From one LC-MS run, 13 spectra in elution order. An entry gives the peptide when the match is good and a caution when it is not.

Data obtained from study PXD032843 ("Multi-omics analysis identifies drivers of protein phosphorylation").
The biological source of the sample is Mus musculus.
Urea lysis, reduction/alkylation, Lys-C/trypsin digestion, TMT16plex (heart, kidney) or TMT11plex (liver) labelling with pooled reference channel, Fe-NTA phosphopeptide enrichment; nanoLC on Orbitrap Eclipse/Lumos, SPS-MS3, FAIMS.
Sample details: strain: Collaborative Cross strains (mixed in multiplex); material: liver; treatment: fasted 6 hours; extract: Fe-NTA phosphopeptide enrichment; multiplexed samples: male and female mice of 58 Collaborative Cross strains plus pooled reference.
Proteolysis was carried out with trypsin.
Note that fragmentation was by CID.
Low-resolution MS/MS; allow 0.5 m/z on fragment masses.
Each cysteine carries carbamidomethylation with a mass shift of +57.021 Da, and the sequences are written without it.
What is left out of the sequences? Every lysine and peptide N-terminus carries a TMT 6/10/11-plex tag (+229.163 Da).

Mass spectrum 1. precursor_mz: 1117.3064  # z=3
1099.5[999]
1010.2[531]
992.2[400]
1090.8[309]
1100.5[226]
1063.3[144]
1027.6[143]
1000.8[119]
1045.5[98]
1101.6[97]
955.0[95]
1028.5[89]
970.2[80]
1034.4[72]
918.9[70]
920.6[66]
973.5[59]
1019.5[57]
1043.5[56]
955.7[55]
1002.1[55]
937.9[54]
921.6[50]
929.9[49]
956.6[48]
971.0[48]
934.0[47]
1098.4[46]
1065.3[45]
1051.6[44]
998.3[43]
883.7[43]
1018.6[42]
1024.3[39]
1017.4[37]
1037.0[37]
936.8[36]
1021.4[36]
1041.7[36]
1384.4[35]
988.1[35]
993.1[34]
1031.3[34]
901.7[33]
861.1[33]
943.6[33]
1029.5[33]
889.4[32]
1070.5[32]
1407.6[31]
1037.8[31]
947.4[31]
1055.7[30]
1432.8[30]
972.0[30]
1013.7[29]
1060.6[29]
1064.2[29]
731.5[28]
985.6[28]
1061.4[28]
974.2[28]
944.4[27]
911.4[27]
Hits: unassigned
Neutral mass: 3348.897 Da

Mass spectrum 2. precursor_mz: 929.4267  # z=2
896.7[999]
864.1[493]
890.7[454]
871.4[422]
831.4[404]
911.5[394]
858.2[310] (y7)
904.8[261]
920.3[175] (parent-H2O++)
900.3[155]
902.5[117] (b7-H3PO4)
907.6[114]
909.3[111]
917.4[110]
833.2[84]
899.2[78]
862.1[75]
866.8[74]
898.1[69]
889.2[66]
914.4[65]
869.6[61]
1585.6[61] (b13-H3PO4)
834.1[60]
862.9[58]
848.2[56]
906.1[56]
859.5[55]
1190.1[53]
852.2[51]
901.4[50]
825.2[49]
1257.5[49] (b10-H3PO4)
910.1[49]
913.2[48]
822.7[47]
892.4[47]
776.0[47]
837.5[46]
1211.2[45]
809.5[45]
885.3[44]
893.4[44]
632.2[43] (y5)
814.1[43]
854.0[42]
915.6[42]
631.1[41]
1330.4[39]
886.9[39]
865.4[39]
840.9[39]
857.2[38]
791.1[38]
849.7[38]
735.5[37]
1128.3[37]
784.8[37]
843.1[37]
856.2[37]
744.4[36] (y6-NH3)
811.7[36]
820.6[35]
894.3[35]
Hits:
- TVSTS(ph)SQPEENVDR: outside chance
- TVS(ph)TSSQPEENVDR: outside chance
- TVSTSS(ph)QPEENVDR: outside chance
- TVST(ph)SSQPEENVDR: outside chance
The fragments leave the site open.
Organism: Mus musculus
Neutral mass: 1856.839 Da

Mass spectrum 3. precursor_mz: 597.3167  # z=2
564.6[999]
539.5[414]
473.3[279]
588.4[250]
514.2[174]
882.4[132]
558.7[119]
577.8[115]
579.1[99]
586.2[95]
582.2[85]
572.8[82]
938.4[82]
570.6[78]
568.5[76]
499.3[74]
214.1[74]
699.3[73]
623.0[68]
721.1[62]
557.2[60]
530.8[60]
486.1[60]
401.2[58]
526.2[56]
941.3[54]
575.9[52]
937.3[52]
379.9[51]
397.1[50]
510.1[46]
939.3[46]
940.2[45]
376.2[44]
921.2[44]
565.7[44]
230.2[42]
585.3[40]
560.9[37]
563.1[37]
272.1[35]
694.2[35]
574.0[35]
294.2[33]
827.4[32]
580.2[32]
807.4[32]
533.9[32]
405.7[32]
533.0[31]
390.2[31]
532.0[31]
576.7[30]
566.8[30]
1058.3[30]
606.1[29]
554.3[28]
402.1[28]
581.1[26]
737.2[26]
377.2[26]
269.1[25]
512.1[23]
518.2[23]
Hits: unidentified
Neutral mass: 1192.619 Da

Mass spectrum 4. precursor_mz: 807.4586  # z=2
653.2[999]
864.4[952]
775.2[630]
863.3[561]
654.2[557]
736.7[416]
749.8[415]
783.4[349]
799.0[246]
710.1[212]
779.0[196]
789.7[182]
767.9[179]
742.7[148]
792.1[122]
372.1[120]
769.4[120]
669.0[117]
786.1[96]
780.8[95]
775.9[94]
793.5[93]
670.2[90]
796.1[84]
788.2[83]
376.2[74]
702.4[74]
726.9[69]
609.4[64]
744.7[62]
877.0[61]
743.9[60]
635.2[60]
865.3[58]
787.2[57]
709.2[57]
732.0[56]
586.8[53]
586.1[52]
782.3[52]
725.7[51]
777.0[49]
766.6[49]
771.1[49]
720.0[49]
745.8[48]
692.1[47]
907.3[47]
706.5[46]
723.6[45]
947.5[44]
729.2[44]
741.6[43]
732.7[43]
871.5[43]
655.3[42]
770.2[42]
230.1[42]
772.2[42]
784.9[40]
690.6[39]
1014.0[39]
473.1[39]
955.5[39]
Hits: not identified
Neutral mass: 1612.903 Da

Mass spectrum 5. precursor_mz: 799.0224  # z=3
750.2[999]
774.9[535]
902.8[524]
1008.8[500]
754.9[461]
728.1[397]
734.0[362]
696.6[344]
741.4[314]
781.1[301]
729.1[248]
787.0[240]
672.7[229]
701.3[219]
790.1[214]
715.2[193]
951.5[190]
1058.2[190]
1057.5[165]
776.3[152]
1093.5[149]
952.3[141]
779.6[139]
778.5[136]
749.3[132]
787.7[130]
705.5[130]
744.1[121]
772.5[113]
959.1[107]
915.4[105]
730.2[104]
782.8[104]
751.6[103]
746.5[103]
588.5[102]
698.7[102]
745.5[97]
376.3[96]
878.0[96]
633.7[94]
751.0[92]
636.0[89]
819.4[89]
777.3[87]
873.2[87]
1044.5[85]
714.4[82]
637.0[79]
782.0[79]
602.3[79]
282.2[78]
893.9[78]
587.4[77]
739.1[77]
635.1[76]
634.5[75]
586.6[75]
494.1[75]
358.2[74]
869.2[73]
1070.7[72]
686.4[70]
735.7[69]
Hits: no peptide assigned
Neutral mass: 2394.045 Da

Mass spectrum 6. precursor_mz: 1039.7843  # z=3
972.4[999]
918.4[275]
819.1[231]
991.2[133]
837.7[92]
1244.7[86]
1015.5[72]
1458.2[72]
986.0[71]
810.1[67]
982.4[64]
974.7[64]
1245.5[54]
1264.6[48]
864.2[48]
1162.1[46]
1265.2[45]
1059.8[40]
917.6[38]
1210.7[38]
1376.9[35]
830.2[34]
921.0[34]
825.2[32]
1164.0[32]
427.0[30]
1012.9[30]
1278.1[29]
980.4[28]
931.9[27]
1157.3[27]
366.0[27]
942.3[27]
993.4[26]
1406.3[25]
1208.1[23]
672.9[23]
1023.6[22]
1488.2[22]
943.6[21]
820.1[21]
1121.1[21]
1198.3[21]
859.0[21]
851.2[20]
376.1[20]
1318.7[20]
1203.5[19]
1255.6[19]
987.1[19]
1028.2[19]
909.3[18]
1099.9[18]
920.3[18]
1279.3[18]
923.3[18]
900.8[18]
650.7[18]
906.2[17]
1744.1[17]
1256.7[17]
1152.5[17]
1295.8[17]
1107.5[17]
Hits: no confident match
Neutral mass: 3116.331 Da

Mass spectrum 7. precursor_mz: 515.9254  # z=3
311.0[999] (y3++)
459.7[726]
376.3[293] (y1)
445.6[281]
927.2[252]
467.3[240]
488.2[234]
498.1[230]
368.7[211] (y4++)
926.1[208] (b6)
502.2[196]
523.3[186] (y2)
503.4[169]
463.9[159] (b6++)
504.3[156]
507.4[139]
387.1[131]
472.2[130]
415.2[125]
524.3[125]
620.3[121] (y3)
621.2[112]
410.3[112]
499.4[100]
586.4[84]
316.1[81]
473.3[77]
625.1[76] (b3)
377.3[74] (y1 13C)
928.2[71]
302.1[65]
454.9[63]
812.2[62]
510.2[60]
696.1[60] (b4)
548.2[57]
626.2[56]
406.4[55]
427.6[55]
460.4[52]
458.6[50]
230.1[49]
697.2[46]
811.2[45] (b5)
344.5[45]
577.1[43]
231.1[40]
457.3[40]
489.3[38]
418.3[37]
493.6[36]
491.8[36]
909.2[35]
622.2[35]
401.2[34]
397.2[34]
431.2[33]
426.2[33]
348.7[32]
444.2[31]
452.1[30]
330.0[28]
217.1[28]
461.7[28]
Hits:
- S(ph)VEADDPFK: probable
Chemical formula: C60[13C]8H107N12[15N]2O24P
Bonds covered: 6 of 8
Organism: Mus musculus
Neutral mass: 1544.754 Da

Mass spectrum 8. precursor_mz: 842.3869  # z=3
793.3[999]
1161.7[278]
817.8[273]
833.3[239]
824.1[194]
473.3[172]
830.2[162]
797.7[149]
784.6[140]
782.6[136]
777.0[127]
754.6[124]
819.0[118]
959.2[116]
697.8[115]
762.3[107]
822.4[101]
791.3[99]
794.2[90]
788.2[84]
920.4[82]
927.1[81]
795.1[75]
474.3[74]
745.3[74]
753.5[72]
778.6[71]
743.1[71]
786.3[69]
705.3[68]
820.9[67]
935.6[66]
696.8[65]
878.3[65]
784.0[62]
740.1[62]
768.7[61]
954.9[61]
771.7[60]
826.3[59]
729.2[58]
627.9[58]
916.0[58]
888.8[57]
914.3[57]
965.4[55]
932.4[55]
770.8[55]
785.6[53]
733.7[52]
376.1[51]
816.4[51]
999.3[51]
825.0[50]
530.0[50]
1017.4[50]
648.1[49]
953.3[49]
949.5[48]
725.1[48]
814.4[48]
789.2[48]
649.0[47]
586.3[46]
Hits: unknown
Neutral mass: 2524.139 Da

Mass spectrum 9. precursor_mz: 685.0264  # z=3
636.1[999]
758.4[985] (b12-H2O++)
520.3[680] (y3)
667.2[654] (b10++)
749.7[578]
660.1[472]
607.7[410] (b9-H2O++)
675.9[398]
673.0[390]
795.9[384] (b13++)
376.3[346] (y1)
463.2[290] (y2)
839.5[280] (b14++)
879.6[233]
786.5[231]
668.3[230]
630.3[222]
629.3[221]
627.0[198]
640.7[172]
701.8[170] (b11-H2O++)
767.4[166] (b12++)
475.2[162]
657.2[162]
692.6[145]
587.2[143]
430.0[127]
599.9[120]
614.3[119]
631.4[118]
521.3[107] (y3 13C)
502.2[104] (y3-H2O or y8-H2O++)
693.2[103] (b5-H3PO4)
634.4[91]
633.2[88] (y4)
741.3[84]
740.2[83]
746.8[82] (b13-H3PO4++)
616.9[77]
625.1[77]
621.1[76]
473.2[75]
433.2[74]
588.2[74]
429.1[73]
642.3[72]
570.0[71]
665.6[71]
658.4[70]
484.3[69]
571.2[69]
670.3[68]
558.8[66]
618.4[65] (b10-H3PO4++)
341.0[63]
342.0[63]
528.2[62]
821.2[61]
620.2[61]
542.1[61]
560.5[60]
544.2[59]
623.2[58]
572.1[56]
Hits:
- SYSGS(ph)IQSLTSIGSK: outside chance
- SYS(ph)GSIQSLTSIGSK: outside chance
- SYSGSIQS(ph)LTSIGSK: outside chance
- S(ph)YSGSIQSLTSIGSK: outside chance
The fragments leave the site open.
Neutral mass: 2052.057 Da

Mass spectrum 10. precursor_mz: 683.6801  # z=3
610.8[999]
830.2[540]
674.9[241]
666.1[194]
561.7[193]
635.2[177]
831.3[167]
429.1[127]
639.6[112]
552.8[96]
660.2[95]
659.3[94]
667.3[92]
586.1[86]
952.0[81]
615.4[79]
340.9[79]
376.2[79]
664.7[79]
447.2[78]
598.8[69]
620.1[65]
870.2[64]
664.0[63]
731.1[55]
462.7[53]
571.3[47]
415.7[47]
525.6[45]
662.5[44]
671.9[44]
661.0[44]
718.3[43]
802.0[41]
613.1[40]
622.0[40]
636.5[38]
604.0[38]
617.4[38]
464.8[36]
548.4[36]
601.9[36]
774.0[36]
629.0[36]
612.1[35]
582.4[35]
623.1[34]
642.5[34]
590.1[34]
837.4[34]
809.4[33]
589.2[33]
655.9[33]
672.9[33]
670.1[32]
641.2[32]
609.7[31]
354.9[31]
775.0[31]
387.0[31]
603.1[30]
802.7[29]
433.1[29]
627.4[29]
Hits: unassigned
Neutral mass: 2048.018 Da

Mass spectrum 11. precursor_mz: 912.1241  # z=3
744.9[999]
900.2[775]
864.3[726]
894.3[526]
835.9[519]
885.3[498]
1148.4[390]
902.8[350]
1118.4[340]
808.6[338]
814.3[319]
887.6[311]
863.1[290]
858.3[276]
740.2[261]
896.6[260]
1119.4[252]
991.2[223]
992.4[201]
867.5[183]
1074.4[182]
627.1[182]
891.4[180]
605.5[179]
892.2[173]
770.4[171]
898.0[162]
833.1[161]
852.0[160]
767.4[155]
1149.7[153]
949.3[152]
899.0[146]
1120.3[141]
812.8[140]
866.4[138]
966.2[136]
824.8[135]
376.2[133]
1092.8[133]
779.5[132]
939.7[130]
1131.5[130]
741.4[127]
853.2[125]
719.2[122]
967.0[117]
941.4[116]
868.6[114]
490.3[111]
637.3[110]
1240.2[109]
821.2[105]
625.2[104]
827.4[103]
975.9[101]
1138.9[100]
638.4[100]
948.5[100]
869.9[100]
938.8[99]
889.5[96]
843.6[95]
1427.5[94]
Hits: unassigned
Neutral mass: 2733.350 Da

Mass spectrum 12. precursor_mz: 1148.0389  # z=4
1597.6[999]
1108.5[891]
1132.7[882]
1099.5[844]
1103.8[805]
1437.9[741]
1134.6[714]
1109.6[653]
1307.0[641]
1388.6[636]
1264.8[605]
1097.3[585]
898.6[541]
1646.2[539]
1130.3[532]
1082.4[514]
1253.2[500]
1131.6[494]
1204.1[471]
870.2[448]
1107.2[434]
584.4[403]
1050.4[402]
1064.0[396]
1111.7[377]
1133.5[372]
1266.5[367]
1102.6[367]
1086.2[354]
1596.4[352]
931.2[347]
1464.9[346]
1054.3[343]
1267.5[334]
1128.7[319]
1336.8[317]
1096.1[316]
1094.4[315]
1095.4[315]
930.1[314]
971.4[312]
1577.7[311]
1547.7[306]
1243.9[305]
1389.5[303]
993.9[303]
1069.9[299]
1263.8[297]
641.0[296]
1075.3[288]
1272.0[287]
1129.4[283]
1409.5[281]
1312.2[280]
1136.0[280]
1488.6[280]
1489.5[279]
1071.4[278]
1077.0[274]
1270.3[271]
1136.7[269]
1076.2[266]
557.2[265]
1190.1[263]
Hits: no reliable match
Neutral mass: 4588.126 Da

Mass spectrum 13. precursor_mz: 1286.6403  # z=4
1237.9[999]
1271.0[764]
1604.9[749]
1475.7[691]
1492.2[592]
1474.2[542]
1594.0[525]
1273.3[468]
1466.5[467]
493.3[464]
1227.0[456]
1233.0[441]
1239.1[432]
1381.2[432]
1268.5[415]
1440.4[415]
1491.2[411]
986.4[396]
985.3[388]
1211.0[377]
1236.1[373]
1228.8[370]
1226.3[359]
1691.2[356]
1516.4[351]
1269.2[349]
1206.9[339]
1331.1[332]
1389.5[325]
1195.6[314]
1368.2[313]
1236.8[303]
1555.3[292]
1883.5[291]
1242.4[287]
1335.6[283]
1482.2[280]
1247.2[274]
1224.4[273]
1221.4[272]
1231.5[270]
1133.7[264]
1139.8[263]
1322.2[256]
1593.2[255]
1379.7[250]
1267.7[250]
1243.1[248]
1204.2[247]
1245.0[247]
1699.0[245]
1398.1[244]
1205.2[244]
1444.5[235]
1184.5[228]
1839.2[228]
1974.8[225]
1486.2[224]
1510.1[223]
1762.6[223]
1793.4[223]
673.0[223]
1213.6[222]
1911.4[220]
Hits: none found
Neutral mass: 5142.532 Da